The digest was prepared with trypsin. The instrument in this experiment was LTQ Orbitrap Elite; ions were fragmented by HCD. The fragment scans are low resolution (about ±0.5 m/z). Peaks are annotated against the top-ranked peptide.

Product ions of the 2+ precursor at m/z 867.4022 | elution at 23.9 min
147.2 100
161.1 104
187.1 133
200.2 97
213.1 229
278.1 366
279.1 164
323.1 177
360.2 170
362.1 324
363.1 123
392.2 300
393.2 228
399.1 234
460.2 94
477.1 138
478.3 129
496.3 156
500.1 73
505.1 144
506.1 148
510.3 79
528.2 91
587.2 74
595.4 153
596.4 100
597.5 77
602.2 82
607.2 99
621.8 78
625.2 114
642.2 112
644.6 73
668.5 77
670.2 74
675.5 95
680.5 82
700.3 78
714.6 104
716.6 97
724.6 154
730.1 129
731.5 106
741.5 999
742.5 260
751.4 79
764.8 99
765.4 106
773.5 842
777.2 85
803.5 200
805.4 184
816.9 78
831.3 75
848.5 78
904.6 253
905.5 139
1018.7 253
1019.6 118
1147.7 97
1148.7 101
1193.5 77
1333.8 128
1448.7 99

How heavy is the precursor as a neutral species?
1732.790 Da, where the mass equals 2 times (m/z − 1.00728).

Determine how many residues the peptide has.
Number of residues: 16.

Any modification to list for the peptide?
No, there is none to report.

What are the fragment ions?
{"741.5": "y7", "773.5": "y14^2", "742.5": "y7 13C", "1018.7": "y9", "904.6": "y8", "360.2": "y3", "905.5": "y8 13C", "1333.8": "y12", "1019.6": "y9 13C", "161.1": "a2", "147.2": "y1", "1448.7": "y13", "1147.7": "y10", "816.9": "y15^2", "644.6": "y6"}

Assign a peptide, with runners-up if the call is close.
#1 TSPDGEENYPGNLNVK - 99%

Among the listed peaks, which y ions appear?
y1, y3, y6, y7, y8, y9, y10, y12, y13, y14 and y15.

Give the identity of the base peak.
You are looking at y7 at m/z 741.5, which corresponds to the last 7 residues (PGNLNVK), charge 1+.

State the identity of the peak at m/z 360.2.
At m/z 360.2: y3, corresponding to the last 3 residues (NVK), charge 1+.